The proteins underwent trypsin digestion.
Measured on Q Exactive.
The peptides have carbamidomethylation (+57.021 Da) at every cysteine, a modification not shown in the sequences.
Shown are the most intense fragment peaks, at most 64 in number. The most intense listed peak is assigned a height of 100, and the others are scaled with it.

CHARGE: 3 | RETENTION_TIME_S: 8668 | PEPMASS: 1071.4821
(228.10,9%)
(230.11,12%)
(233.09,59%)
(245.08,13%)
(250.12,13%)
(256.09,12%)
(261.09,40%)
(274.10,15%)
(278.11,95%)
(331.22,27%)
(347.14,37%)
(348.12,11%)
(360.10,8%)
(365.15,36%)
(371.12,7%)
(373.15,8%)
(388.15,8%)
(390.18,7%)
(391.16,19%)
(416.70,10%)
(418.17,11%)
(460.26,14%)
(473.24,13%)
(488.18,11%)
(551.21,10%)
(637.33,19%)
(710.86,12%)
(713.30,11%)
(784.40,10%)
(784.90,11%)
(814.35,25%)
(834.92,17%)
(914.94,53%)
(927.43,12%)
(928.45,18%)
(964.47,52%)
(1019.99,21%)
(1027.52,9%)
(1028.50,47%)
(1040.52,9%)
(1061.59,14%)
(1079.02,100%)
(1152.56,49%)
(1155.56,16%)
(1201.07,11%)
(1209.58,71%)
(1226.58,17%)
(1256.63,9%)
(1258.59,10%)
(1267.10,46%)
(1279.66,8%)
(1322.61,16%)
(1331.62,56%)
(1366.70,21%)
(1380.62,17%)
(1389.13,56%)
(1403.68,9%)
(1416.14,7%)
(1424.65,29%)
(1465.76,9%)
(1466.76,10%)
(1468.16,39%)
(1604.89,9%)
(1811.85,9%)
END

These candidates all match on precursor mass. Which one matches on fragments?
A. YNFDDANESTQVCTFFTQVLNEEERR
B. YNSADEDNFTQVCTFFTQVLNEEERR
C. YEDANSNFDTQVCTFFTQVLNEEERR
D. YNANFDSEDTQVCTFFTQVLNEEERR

Answer: B (YNSADEDNFTQVCTFFTQVLNEEERR). b and y ions matched to peaks: 14 for A, 22 for B, 13 for C and 15 for D.

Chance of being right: 99%
Marked peaks: 331.22 is y2 +RR | 460.26 is y3 +E | 416.70 is y6(2+) +NEE | 473.24 is y7(2+) +L | 637.33 is y10(2+) +TQV | 710.86 is y11(2+) +F | 784.40 is y12(2+) +F | 834.92 is y13(2+) +T | 914.94 is y14(2+) +C | 964.47 is y15(2+) +V | 1028.50 is y16(2+) +Q | 1079.02 is y17(2+) +T | 1152.56 is y18(2+) +F | 1209.58 is y19(2+) +N | 1267.10 is y20(2+) +D | 1331.62 is y21(2+) +E | 1389.13 is y22(2+) +D | 1424.65 is y23(2+) +A | 1468.16 is y24(2+) +S | 278.11 is b2 +YN | 365.15 is b3 +S | 551.21 is b5 +AD | 928.45 is y7-NH3 | 1027.52 is y8-NH3 | 1256.63 is y10-NH3 | 1403.68 is y11-NH3 | 1811.85 is y14-NH3 | 1019.99 is y16-NH3(2+) | 1201.07 is y19-NH3(2+) | 1258.59 is y20-NH3(2+) | 1322.61 is y21-H2O(2+) | 1380.62 is y22-NH3(2+) | 1416.14 is y23-NH3(2+) | 261.09 is b2-NH3 | 347.14 is b3-H2O | 348.12 is b3-NH3 | 418.17 is b4-H2O | 250.12 is a2 | 230.11 is internal TQ | 245.08 is internal DE | 256.09 is internal SAD-H2O | 274.10 is internal SAD | 360.10 is internal DED | 388.15 is internal NSAD | 784.90 is y12(2+) iso1
Probably mixed in: IFCTAGPVSSATFLESCGVADLITTCYGGR (3+, m/z 1070.84): 713.30 is y6 | 814.35 is y7 | 927.43 is y8 | 1040.52 is y9 | 1226.58 is y11